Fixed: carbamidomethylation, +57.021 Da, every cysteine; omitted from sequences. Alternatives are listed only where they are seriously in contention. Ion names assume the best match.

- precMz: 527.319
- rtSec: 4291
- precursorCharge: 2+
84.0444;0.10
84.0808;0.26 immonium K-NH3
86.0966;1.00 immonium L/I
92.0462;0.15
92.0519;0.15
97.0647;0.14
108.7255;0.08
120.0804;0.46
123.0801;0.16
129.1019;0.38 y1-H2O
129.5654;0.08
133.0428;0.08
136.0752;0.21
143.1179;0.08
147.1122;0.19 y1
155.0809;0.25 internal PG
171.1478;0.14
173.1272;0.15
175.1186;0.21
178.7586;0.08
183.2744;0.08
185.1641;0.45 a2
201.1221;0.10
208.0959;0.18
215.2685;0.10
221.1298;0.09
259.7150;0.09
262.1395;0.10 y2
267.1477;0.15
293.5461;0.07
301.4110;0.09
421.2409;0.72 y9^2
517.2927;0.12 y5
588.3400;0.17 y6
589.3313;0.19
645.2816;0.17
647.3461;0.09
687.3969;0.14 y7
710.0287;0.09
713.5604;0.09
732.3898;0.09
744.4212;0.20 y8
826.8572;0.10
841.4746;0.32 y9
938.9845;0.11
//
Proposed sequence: VLPGVAALADK (confidence 99%)
Elemental formula: C48H84N12O14 | Share of listed intensity explained: 51% | Bonds covered: 7 of 10 | Neutral mass: 1052.623 Da

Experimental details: Experimental condition: organism: bacterioplankton community (unclassified bacteria); material: seawater, 0.2-3 µm filter fraction (free-living bacteria); setting: coastal North Sea, 1 m depth, spring phytoplankton bloom; time: sampling day 7; time of day: 9 pm (late); fraction: gel slice 20. The protein sample was treated with trypsin for digestion. Fragmentation by HCD; spectra measured on Q Exactive.